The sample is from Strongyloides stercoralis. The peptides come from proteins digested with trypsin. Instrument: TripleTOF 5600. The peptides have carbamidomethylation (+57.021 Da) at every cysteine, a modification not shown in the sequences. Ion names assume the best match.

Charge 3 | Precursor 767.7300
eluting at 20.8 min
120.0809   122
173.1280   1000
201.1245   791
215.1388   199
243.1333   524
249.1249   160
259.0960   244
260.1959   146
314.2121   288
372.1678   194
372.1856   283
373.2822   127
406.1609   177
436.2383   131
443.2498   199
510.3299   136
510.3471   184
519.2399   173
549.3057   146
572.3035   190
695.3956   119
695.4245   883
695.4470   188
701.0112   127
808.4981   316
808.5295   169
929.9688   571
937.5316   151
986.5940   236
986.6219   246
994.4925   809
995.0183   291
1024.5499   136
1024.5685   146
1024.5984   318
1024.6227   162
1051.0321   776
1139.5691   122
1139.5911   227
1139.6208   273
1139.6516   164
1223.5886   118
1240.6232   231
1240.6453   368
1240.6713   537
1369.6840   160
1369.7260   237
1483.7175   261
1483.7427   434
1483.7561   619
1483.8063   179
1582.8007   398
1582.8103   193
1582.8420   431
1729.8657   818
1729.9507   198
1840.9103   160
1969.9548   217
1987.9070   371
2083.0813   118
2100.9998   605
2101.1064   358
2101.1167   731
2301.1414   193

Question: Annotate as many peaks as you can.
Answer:
imm(F)	120.0809
a2	173.1280
b2	201.1245
int IE-28	215.1388
int IE	243.1333
y2	260.1959
b3	314.2121
y3	373.2822
int EEF	406.1609
b4	443.2498
y4	510.3471
b5	572.3035
y6	695.4245
y7	808.4981
y16^2	929.9688
y8	937.5316
y17^2	994.4925
y9	1024.5685
y18^2	1051.0321
y10	1139.5911
y11	1240.6453
y12	1369.6840
y13	1483.7427
y14	1582.8103
y15	1729.8657
y16-18	1840.9103
y17-18	1969.9548

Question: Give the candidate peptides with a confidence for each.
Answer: SIIEEFVNETDSEIGQHILK
Probability correct: 99%

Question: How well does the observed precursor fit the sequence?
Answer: The theoretical value, m/z 767.7251, yields a relative error of +6.3 ppm.